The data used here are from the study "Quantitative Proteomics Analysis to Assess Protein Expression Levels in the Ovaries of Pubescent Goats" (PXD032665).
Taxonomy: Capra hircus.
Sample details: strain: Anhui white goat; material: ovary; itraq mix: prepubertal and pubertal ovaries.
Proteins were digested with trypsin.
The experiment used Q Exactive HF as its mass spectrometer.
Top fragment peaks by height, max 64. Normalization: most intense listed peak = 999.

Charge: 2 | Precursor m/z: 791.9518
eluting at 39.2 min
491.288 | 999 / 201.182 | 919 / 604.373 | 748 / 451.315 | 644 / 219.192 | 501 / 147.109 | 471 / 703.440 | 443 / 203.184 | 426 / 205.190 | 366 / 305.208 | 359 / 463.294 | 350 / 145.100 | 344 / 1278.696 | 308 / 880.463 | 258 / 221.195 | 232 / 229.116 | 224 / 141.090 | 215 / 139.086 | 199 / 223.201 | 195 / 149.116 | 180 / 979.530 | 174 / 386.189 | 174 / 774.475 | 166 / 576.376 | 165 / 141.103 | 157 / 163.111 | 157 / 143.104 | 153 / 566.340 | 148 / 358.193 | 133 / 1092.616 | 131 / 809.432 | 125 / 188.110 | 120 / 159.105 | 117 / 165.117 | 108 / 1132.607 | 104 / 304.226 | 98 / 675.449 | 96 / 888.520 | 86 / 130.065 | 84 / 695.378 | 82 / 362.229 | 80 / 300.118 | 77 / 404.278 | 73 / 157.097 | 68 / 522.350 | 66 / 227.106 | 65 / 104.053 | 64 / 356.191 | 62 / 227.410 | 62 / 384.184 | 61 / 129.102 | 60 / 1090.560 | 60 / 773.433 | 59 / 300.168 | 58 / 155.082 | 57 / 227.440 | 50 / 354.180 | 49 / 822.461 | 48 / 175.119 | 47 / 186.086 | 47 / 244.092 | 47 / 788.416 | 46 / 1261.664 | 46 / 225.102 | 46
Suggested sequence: [+304.2054]-WLVANEDK[+304.2054] (99%)
Chemical formula: C58[13C]14H115N17[15N]2O20
Theoretical neutral mass: 1581.8976 Da
Error: -5.4 ppm
Observed mass: 1581.889 Da
Stretches of unproven order: none
Peak labels:
491.29: b1
604.37: b2
451.32: y1
703.44: b3
305.21: cleaved tag
463.29: a1
880.46: y5
979.53: y6
774.48: b4
576.38: a2
566.34: y2
1092.62: y7
809.43: y4
675.45: a3
888.52: b5
695.38: y3